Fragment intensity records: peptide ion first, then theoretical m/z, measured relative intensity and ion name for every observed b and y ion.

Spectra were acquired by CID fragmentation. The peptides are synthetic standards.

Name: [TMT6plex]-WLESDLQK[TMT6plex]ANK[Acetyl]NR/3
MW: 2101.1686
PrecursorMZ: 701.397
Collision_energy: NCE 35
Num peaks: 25
230.137 7 y3²⁺
416.250 7 b1
459.267 2 y3
501.306 3 y6²⁺
529.334 5 b2
565.336 2 y7²⁺
573.310 3 y4
621.878 100 y8²⁺
644.347 6 y5
658.376 10 b3
679.391 5 y9²⁺
722.907 11 y10²⁺
729.922 10 b8²⁺
745.408 2 b4
765.440 6 b9²⁺
787.428 6 y11²⁺
822.461 7 b10²⁺
843.970 15 y12²⁺
860.435 45 b5
907.514 7 b11²⁺
964.536 23 b12²⁺
973.519 61 b6
1001.605 2 y6
1101.578 3 b7
1242.748 2 y8

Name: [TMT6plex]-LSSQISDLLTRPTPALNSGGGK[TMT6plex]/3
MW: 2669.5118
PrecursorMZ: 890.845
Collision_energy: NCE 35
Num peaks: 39
343.254 18 b1
376.276 13 y1
430.286 9 b2
433.297 4 y2
490.319 7 y3
515.298 7 y9²⁺
517.318 13 b3
547.340 13 y4
634.372 13 y5
645.377 31 b4
692.399 11 y12²⁺
722.422 2 b11²⁺
742.923 11 y13²⁺
748.415 20 y6
758.461 22 b5
770.948 2 b12²⁺
799.465 2 y14²⁺
821.472 13 b13²⁺
845.493 18 b6
856.007 91 y15²⁺
861.499 27 y7
869.999 49 b14²⁺
913.520 9 y16²⁺
932.536 4 y8
957.036 13 y17²⁺
960.520 100 b7
962.059 56 b16²⁺
1019.081 7 b17²⁺
1029.589 24 y9
1073.604 18 b8
1119.618 7 b20²⁺
1121.124 11 y20²⁺
1130.637 4 y10
1148.129 7 b21²⁺
1186.688 9 b9
1227.689 51 y11
1287.736 4 b10
1443.837 4 b11
1711.006 2 y15

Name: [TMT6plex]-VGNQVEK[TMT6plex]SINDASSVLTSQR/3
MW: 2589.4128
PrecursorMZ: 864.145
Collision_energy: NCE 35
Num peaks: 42
329.239 6 b1
386.260 3 b2
390.210 3 y3
474.759 5 y9²⁺
491.257 6 y4
500.303 3 b3
589.294 5 y11²⁺
604.341 8 y5
607.369 22 b7²⁺
628.362 15 b4
645.836 3 y12²⁺
650.885 25 b8²⁺
689.352 2 y13²⁺
703.410 11 y6
707.427 35 b9²⁺
727.430 9 b5
764.448 18 b10²⁺
790.442 18 y7
821.962 100 b11²⁺
856.473 8 b6
857.480 5 b12²⁺
867.981 5 y14²⁺
877.474 12 y8
900.996 12 b13²⁺
932.502 9 y15²⁺
944.512 17 b14²⁺
948.511 60 y9
982.036 14 y16²⁺
994.047 25 b15²⁺
1046.066 5 y17²⁺
1050.589 25 b16²⁺
1063.538 11 y10
1101.113 8 b17²⁺
1103.087 9 y18²⁺
1131.598 37 y19²⁺
1144.629 8 b18²⁺
1177.581 25 y11
1208.658 18 b19²⁺
1213.730 3 b7
1290.665 6 y12
1377.697 9 y13
1413.847 3 b9

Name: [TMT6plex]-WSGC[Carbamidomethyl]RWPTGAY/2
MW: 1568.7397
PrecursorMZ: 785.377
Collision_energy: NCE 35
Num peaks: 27
253.118 2 y2
310.140 2 y3
411.187 4 y4
416.250 33 b1
438.721 38 b5²⁺
503.282 20 b2
505.729 2 y8²⁺
508.240 26 y5
531.761 18 b6²⁺
534.240 2 y9²⁺
560.303 17 b3
577.756 5 y10²⁺
580.287 9 b7²⁺
630.811 22 b8²⁺
659.322 62 b9²⁺
694.320 100 y6
720.334 25 b4
850.421 12 y7
876.435 39 b5
1010.451 8 y8
1062.514 14 b6
1067.473 29 y9
1154.505 83 y10
1159.567 2 b7
1260.615 3 b8
1317.636 1 b9
1388.673 2 b10

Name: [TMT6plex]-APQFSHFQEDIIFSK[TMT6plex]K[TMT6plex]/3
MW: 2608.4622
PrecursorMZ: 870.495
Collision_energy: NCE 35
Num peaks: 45
301.207 11 b1
367.270 2 y2²⁺
376.276 24 y1
398.260 3 b2
410.786 3 y3²⁺
449.243 5 b6²⁺
484.321 10 y4²⁺
522.777 8 b7²⁺
526.319 3 b3
540.863 7 y5²⁺
586.806 9 b8²⁺
597.405 40 y6²⁺
651.327 8 b9²⁺
654.918 5 y7²⁺
673.387 7 b4
708.841 31 b10²⁺
719.440 5 y8²⁺
733.534 7 y2
760.419 11 b5
765.383 30 b11²⁺
783.469 8 y9²⁺
820.566 31 y3
821.925 12 b12²⁺
857.003 10 y10²⁺
897.478 6 b6
925.532 13 y11²⁺
938.975 2 b14²⁺
967.634 30 y4
969.048 16 y12²⁺
1042.583 13 y13²⁺
1044.546 14 b7
1080.718 18 y5
1106.612 6 y14²⁺
1117.604 19 b15²⁺
1155.138 100 y15²⁺
1172.605 4 b8
1193.802 8 y6
1301.648 3 b9
1308.829 4 y7
1416.675 13 b10
1437.872 5 y8
1529.759 1 b11
1565.930 6 y9
1642.843 4 b12
1712.999 2 y10

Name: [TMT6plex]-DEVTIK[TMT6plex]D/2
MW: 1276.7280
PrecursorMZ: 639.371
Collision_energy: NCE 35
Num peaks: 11
345.197 17 b1
467.276 2 y6²⁺
474.240 24 b2
491.303 14 y2
573.308 100 b3
604.387 10 y3
674.356 7 b4
705.434 20 y4
787.440 10 b5
804.503 19 y5
933.545 12 y6

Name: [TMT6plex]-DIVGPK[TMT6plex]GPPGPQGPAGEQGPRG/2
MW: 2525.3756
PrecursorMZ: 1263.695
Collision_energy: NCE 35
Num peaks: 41
386.215 2 y4
458.281 5 b2
514.273 8 y5
557.350 8 b3
575.784 2 y12²⁺
614.371 6 b4
643.316 2 y6
700.337 3 y7
701.347 2 y15²⁺
711.424 1 b5
729.858 3 y16²⁺
801.474 1 b12²⁺
868.427 8 y9
878.512 1 b14²⁺
908.487 5 y17²⁺
914.030 3 b15²⁺
925.449 14 y10
957.013 18 y18²⁺
985.524 47 y19²⁺
1035.058 15 y20²⁺
1053.507 2 y11
1068.682 18 b6
1071.091 2 b18²⁺
1091.600 100 y21²⁺
1099.602 3 b19²⁺
1125.703 24 b7
1150.560 12 y12
1207.581 17 y13
1222.756 9 b8
1226.179 11 b21²⁺
1304.634 12 y14
1376.830 5 b10
1401.687 31 y15
1458.708 31 y16
1601.942 5 b12
1658.963 4 b13
1756.016 1 b14
1815.966 2 y17
1827.053 2 b15
1913.019 5 y18
1970.041 13 y19

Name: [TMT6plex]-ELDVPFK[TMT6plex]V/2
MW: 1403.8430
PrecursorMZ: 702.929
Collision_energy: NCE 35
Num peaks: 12
359.213 14 b1
360.236 6 y4²⁺
472.297 8 b2
475.344 7 y2
587.324 100 b3
622.413 3 y3
686.392 35 b4
719.465 40 y4
818.534 42 y5
930.513 2 b6
933.561 6 y6
1046.645 3 y7

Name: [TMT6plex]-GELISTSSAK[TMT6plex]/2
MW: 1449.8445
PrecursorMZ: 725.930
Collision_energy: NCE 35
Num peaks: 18
287.192 5 b1
361.716 8 y5²⁺
376.276 29 y1
416.234 49 b2
447.313 16 y2
529.318 63 b3
534.345 22 y3
621.377 39 y4
642.402 70 b4
729.434 6 b5
809.457 100 y6
830.482 19 b6
917.514 10 b7
922.541 42 y7
1004.546 10 b8
1035.625 29 y8
1075.583 11 b9
1164.667 5 y9

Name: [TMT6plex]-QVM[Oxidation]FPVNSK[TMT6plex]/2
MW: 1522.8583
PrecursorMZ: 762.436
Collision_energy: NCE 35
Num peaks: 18
358.229 52 b1
376.276 19 y1
387.240 1 y5²⁺
457.297 44 b2
460.774 2 y6²⁺
463.308 17 y2
577.351 24 y3
604.333 28 b3
676.419 6 y4
751.401 25 b4
773.472 100 y5
848.454 2 b5
920.540 44 y6
947.522 10 b6
1061.565 10 b7
1067.576 21 y7
1148.597 6 b8
1166.644 26 y8